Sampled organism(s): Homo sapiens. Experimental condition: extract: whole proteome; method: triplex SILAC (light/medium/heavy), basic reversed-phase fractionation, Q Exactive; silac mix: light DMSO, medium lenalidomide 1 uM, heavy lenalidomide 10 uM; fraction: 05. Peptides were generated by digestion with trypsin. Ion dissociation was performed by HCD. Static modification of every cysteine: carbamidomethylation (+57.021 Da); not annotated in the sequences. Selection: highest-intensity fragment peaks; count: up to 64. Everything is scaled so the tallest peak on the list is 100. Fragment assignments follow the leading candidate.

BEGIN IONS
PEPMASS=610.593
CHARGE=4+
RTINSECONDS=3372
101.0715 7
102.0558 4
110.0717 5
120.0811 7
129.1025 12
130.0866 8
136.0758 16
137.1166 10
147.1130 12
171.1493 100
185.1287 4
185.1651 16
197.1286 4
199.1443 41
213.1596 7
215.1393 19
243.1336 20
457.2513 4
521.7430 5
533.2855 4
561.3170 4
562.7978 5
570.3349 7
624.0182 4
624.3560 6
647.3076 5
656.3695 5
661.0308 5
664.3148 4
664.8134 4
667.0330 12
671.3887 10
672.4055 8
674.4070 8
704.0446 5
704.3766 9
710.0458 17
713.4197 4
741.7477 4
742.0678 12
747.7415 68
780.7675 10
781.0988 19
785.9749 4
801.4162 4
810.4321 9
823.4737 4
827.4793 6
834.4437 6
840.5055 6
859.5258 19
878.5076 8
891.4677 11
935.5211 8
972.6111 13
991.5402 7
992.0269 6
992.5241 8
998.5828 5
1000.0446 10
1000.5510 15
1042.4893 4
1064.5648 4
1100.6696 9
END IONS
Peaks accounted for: 147.1130 [y1] | 674.4070 [y6] | 859.5258 [y8] | 972.6111 [y9] | 1100.6696 [y10] | 878.5076 [y16++] | 935.5211 [y17++] | 624.0182 [y17+++] | 1000.0446 [y18++] | 667.0330 [y18+++] | 1064.5648 [y19++] | 710.0458 [y19+++] | 747.7415 [y20+++] | 780.7675 [y21+++] | 199.1443 [b2] | 129.1025 [y1-H2O] | 130.0866 [y1-NH3] | 991.5402 [y18-NH3++] | 171.1493 [a2] | 185.1651 [internal VL-CO] | 197.1286 [internal TI-H2O] | 213.1596 [internal VL] | 215.1393 [internal TI] | 243.1336 [internal LE] | 101.0715 [imm Q] | 102.0558 [imm E] | 624.3560 [y17+++ isotope] | 781.0988 [y21+++ isotope] | 1000.5510 [y18++ isotope]
Sequences that fit:
1. VVLEENGEKNQVQLGKLEATIK, 99%
PTMs: none | Backbone bonds with an ion: 11 of 21 | Source protein: Spindle assembly abnormal protein 6 homolog (SASS6, Q6UVJ0) | Location: 353-374 | Protein's organism: Homo sapiens | Observed mass: 2438.343 Da